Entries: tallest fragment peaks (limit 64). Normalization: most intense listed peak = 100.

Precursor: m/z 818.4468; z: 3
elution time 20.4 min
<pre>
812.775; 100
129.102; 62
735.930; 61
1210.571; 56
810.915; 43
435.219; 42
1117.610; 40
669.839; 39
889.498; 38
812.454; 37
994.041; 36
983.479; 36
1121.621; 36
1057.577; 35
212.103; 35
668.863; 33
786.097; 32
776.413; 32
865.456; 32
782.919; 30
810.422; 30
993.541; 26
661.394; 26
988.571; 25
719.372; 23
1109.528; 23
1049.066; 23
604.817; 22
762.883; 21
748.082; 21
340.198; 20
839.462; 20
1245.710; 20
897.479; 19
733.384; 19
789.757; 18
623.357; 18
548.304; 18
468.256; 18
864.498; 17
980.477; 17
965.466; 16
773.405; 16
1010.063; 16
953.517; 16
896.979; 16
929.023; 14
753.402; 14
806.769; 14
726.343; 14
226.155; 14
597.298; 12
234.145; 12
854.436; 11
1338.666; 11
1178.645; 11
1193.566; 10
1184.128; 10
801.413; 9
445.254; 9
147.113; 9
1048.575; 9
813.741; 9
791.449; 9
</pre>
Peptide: SKGQFYTPAEVSRLIAAVIGMSK, 90%
Mods: none | Cleavages seen: 8 of 22 | Protein match: site-specific DNA-methyltransferase (adenine-specific) (CXU22_08110, A0A2N8HDI1) | Taxon: Akkermansia muciniphila | Measured neutral mass: 2452.319 Da
What each peak is: 147.113: y1, 234.145: y2, 445.254: y9^2, 1245.710: y12, 953.517: y18^2, 980.477: b9, 1109.528: b10, 782.919: b14^2, 839.462: b15^2, 129.102: y1-H2O, 812.454: precursor-H2O^3, 812.775: precursor-NH3^3
Probably mixed in: ISVKTEDGSYLGRVN/2 at m/z 819.43, with 773.405: b7, 865.456: y8, 1210.571: y11, 1338.666: y12

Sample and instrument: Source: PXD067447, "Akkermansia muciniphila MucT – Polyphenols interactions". organism=Akkermansia muciniphila ATCC BAA-835. Conditions of this sample: strain: MucT (ATCC BAA-835); material: cells; medium: basal medium; treatment: vehicle control; time: 12 h. The protein sample was treated with trypsin for digestion. Tandem mass spectra were obtained on Orbitrap Exploris 480 by means of HCD fragmentation.